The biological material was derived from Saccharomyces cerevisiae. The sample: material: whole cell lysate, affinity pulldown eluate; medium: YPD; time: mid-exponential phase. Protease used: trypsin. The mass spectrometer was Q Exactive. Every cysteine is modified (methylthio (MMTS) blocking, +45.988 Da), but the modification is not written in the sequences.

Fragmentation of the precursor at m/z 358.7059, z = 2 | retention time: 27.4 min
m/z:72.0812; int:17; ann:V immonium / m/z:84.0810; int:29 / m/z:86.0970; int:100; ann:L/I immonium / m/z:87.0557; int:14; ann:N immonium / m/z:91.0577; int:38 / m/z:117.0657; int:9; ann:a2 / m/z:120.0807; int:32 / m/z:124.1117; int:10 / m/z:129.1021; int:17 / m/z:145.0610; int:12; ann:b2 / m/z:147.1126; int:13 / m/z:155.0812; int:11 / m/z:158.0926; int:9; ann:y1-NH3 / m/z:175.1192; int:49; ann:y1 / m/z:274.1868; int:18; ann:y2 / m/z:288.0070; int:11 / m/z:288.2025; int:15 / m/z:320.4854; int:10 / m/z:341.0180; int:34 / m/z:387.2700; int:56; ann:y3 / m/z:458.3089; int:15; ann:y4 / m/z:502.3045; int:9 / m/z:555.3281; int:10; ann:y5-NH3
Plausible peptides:
1. GSNALVR (0.98)
Mods: none
Calculated monoisotopic mass: 715.3977 Da
Explained intensity: 58%
Bond coverage: 5 of 6
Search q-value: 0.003
From protein: Gamma-glutamyl phosphate reductase (PRO2, P54885)
Protein positions: 206-212
Observed mass: 715.397 Da